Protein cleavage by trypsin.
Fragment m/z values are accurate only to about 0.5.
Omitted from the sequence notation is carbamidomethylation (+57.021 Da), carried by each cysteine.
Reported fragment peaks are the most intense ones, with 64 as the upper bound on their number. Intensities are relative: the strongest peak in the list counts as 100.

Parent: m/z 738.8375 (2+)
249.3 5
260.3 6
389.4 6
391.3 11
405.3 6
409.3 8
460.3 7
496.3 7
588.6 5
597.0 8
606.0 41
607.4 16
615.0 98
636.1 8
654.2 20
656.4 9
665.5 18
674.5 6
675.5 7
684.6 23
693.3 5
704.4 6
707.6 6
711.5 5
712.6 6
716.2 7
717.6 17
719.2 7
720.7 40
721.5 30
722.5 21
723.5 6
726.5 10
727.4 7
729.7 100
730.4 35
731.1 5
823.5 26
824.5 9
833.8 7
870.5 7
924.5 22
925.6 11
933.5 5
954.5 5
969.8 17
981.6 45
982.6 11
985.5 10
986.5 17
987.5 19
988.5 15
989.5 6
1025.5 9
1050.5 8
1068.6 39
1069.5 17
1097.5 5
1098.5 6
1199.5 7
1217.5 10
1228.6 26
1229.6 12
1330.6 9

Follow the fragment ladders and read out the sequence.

The precursor has m/z 738.8375 and charge 2+, which gives a neutral mass of 1475.660 Da.

Stepping through the y ions from the C-terminus, beginning from water plus a proton (19.018):
y2 260.3: +241.3 = possibly K/Q + L/I
y3 389.4: +129.1 = E
y4 460.3: +70.9 = A
y5 607.4: +147.1 = F
y6 722.5: +115.1 = D
y7 823.5: +101.0 = T
y8 924.5: +101.0 = T
y9 981.6: +57.1 = G
y10 1068.6: +87.0 = S
y11 1228.6: +160.0 = C(+57.02)
Between the last y ion and the whole peptide (MH+): 248.1 = possibly F + T, or M(+15.99) + T

The b ions, taken from the N-terminus, build up from a proton (1.007):
b2 249.3: +248.3 = possibly F + T, or M(+15.99) + T
b3 409.3: +160.0 = C(+57.02)
b4 496.3: +87.0 = S
b(n) 870.5: +374.2 = an open gap
b(n) 1217.5: +347.0 = an open gap
b(n) 1330.6: +113.1 = L/I
End of the b ladder to MH+ - H2O: 128.1 = K/Q

Putting the steps together: [248.3 Da]CSGTTDFAEL(K/Q). This is not a full sequence. L = Leu or Ile.

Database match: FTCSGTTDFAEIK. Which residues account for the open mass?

- FT: calculated 248.116, observed 248.3
The whole peptide comes to 1475.660 Da, against 1475.660 measured.

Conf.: 0.99
Assigned peaks:
m/z 249.3: b2
m/z 260.3: y2
m/z 389.4: y3
m/z 391.3: b3-H2O
m/z 409.3: b3
m/z 460.3: y4
m/z 496.3: b4
m/z 606.0: y11-H2O(2+)
m/z 607.4: y5
m/z 615.0: y11(2+)
m/z 656.4: y12-H2O(2+)
m/z 665.5: y12(2+)
m/z 704.4: y6-H2O
m/z 722.5: y6
m/z 723.5: y6 isotope
m/z 729.7: parent-H2O(2+)
m/z 823.5: y7
m/z 824.5: y7 isotope
m/z 870.5: b8
m/z 924.5: y8
m/z 925.6: y8 isotope
m/z 981.6: y9
m/z 982.6: y9 isotope
m/z 1050.5: y10-H2O
m/z 1068.6: y10
m/z 1069.5: y10 isotope
m/z 1199.5: b11-H2O
m/z 1217.5: b11
m/z 1228.6: y11
m/z 1229.6: y11 isotope
m/z 1330.6: b12